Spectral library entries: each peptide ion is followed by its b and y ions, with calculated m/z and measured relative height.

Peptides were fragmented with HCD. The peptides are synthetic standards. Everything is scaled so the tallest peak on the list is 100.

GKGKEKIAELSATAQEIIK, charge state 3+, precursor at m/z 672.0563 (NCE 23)
[147.11]=17 "y1", [186.12]=21 "b2", [187.14]=7 "y3++", [260.20]=11 "y2"
[371.23]=6 "b7++", [371.24]=6 "b4", [373.28]=5 "y3", [401.74]=5 "y7++"
[406.75]=11 "b8++", [471.27]=35 "b9++", [480.77]=3 "y9++", [502.32]=4 "y4"
[527.82]=100 "b10++", [537.31]=8 "y10++", [571.33]=61 "b11++", [606.85]=79 "b12++"
[630.38]=18 "y5", [637.35]=4 "y12++", [657.37]=47 "b13++", [692.89]=14 "b14++"
[701.42]=28 "y6", [741.46]=5 "b7", [756.92]=7 "b15++", [802.47]=62 "y7"
[812.50]=5 "b8", [821.44]=14 "b16++", [822.46]=9 "y15++", [873.50]=35 "y8"
[877.99]=20 "b17++", [915.02]=29 "y17++", [934.53]=14 "b18++", [941.54]=8 "b9"
[960.54]=58 "y9", [1054.63]=5 "b10", [1073.62]=12 "y10"

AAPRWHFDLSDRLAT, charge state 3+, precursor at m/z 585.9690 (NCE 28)
[120.07]=21 "y1", [143.08]=27 "b2", [191.10]=3 "y2", [360.19]=52 "b6++"
[396.24]=4 "b4", [433.72]=28 "b7++", [460.29]=9 "y4", [491.24]=76 "b8++"
[519.27]=7 "y9++", [547.78]=28 "b9++", [575.31]=10 "y5", [587.80]=8 "y10++"
[591.30]=3 "b10++", [662.35]=46 "y6", [719.37]=45 "b6", [726.86]=4 "b12++"
[758.89]=4 "y12++", [775.43]=47 "y7", [807.41]=100 "y13++", [818.92]=14 "b14++"
[842.93]=4 "y14++", [890.46]=54 "y8", [1037.53]=22 "y9"

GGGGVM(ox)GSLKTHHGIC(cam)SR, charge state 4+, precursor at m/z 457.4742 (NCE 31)
[115.05]=35 "b2", [172.07]=4 "b3", [175.12]=6 "y1", [229.09]=7 "b4"
[365.18]=39 "y6++", [422.18]=8 "y3", [433.71]=5 "y7++", [451.57]=25 "y12+++"
[484.23]=6 "y8++", [500.58]=100 "y13+++", [533.60]=34 "y14+++", [535.27]=9 "y4"
[548.28]=9 "y9++", [552.61]=46 "y15+++", [571.62]=43 "y16+++", [590.62]=5 "y17+++"
[592.29]=33 "y5", [604.82]=7 "y10++", [648.34]=16 "y11++", [676.85]=42 "y12++"
[729.35]=8 "y6", [750.36]=30 "y13++"

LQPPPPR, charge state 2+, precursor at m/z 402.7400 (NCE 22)
[175.12]=1 "y1", [233.64]=3 "y4++", [242.15]=32 "b2", [272.17]=1 "y2"
[282.17]=100 "y5++", [339.20]=1 "b3", [369.22]=2 "y3", [466.28]=5 "y4"
[563.33]=86 "y5", [691.39]=1 "y6"

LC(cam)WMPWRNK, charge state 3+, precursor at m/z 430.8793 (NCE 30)
[147.11]=5 "y1", [261.16]=3 "y2", [274.12]=10 "b2", [350.70]=30 "y5++"
[416.22]=7 "y6++", [417.26]=4 "y3", [460.20]=1 "b3", [509.26]=4 "y7++"
[589.27]=18 "y8++", [603.34]=7 "y4", [700.39]=100 "y5", [831.43]=24 "y6"
[1017.51]=2 "y7"

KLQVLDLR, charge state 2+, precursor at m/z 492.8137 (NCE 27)
[175.12]=4 "y1", [242.19]=6 "b2", [288.20]=100 "y2", [370.24]=5 "b3"
[372.22]=1 "y6++", [403.23]=4 "y3", [428.77]=1 "y7++", [469.31]=4 "b4"
[516.31]=9 "y4", [582.40]=3 "b5", [615.38]=18 "y5", [697.42]=58 "b6"
[743.44]=44 "y6", [810.51]=1 "b7", [856.53]=38 "y7"

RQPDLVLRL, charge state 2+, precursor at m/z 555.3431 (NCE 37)
[132.10]=6 "y1", [249.13]=2 "b4++", [285.17]=19 "b2", [288.20]=10 "y2"
[305.67]=3 "b5++", [355.20]=2 "b6++", [401.29]=8 "y3", [411.75]=4 "b7++"
[413.26]=4 "y7++", [489.80]=22 "b8++", [497.25]=100 "b4", [500.36]=56 "y4"
[610.33]=64 "b5", [613.44]=74 "y5", [709.40]=73 "b6", [728.47]=10 "y6"
[822.48]=36 "b7", [825.52]=75 "y7", [953.58]=24 "y8"

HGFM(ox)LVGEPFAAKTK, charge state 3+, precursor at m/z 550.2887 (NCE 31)
[147.11]=4 "y1", [195.09]=3 "b2", [245.10]=20 "b4++", [248.16]=7 "y2"
[259.67]=1 "y5++", [301.64]=7 "b5++", [333.20]=1 "y6++", [342.16]=9 "b3"
[351.18]=9 "b6++", [376.26]=8 "y3", [379.69]=9 "b7++", [381.73]=82 "y7++"
[447.29]=14 "y4", [474.76]=1 "y9++", [489.19]=54 "b4", [518.33]=39 "y5"
[602.28]=81 "b5", [665.40]=31 "y6", [701.34]=28 "b6", [701.35]=28 "b13++"
[758.37]=32 "b7", [762.45]=100 "y7", [887.41]=41 "b8", [891.49]=4 "y8"
[948.51]=43 "y9", [1047.58]=4 "y10"

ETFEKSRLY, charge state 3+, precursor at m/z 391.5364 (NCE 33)
[182.08]=90 "y1", [295.17]=7 "y2", [333.70]=13 "y5++", [398.22]=7 "y6++"
[451.27]=10 "y3", [471.76]=33 "y7++", [522.28]=11 "y8++", [538.30]=100 "y4"
[666.39]=59 "y5", [795.44]=35 "y6", [942.50]=2 "y7"

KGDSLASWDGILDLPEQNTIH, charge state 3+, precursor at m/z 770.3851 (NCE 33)
[156.08]=100 "y1", [186.12]=1 "b2", [269.16]=15 "y2", [301.15]=4 "b3"
[370.21]=6 "y3", [388.18]=2 "b4", [419.71]=68 "y7++", [423.21]=1 "b8++"
[476.25]=8 "y8++", [484.25]=12 "y4", [501.27]=12 "b5", [509.24]=4 "b10++"
[565.78]=3 "b11++", [572.30]=25 "b6", [612.31]=13 "y5", [659.34]=18 "b7"
[736.38]=1 "b14++", [741.35]=13 "y6", [838.41]=93 "y7", [845.42]=19 "b8"
[913.45]=2 "b17++", [951.49]=10 "y8", [960.44]=10 "b9", [1017.46]=36 "b10"
[1066.52]=14 "y9", [1130.55]=24 "b11", [1179.60]=5 "y10", [1243.63]=2 "b12"
[1358.66]=10 "b13"

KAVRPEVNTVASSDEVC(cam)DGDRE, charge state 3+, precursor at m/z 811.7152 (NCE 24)
[148.06]=32 "y1", [498.29]=77 "b9++", [547.82]=97 "b10++", [583.34]=100 "b11++"
[591.24]=18 "y5", [626.85]=17 "b12++", [670.37]=18 "b13++", [727.88]=46 "b14++"
[751.27]=69 "y6", [792.40]=47 "b15++", [841.94]=39 "b16++", [850.34]=22 "y7"
[1065.49]=74 "b20++", [1094.41]=24 "y9", [1094.63]=23 "b10", [1153.02]=40 "y21++"
[1181.44]=25 "y10", [1268.47]=24 "y11", [1339.51]=37 "y12"

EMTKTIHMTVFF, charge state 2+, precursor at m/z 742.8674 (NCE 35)
[166.09]=44 "y1", [261.09]=34 "b2", [313.15]=100 "y2", [362.14]=6 "b3"
[421.22]=65 "b7++", [486.74]=19 "b8++", [490.23]=7 "b4", [537.26]=31 "b9++"
[591.28]=17 "b5", [704.36]=12 "b6", [781.37]=8 "y6", [841.42]=40 "b7"
[972.46]=12 "b8", [995.50]=6 "y8", [1073.51]=6 "b9", [1172.58]=7 "b10"

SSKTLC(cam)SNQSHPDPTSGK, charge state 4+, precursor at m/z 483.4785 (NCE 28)
[147.11]=15 "y1", [175.07]=18 "b2", [204.13]=9 "y2", [291.17]=12 "y3"
[303.17]=8 "b3", [309.15]=7 "y9+++", [339.17]=11 "b6++", [351.18]=23 "y7++"
[392.21]=4 "y4", [404.21]=13 "b4", [419.71]=14 "y8++", [463.22]=23 "y9++"
[472.21]=11 "y13+++", [489.27]=72 "y5", [517.30]=27 "b5", [527.25]=18 "y10++"
[584.27]=41 "y11++", [586.28]=53 "y16+++", [604.29]=10 "y6", [615.29]=57 "y17+++"
[615.78]=3 "b11++", [627.79]=100 "y12++", [677.33]=12 "b6", [701.35]=72 "y7"
[707.80]=27 "y13++", [764.35]=16 "y14++", [764.36]=16 "b7", [770.35]=4 "b14++"
[814.87]=23 "y15++", [838.41]=12 "y8", [925.44]=8 "y9"

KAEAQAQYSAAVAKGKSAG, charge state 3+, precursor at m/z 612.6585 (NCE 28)
[147.08]=9 "y2", [200.14]=21 "b2", [234.11]=6 "y3", [264.64]=5 "b5++"
[274.16]=4 "y6++", [300.16]=12 "b6++", [309.68]=18 "y7++", [329.18]=15 "b3"
[359.22]=26 "y8++", [362.20]=4 "y4", [364.19]=16 "b7++", [394.73]=28 "y9++"
[419.22]=41 "y5", [430.25]=19 "y10++", [445.72]=22 "b8++", [473.77]=22 "y11++"
[489.24]=24 "b9++", [524.76]=17 "b10++", [528.28]=22 "b5", [547.32]=46 "y6"
[555.30]=15 "y12++", [560.28]=32 "b11++", [599.31]=29 "b6", [609.81]=7 "b12++"
[618.36]=100 "y7", [645.33]=2 "b13++", [654.85]=18 "y14++", [709.38]=5 "b14++"
[717.43]=56 "y8", [718.88]=12 "y15++", [727.37]=62 "b7", [737.89]=3 "b15++"
[754.40]=20 "y16++", [788.46]=51 "y9", [801.93]=16 "b16++", [818.92]=26 "y17++"
[845.45]=11 "b17++", [854.44]=36 "y18++", [859.50]=31 "y10", [890.44]=21 "b8"
[946.53]=26 "y11", [977.47]=11 "b9", [1048.51]=19 "b10", [1109.59]=17 "y12"
[1119.54]=30 "b11", [1218.61]=7 "b12", [1237.65]=4 "y13", [1289.65]=5 "b13"
[1308.69]=2 "y14"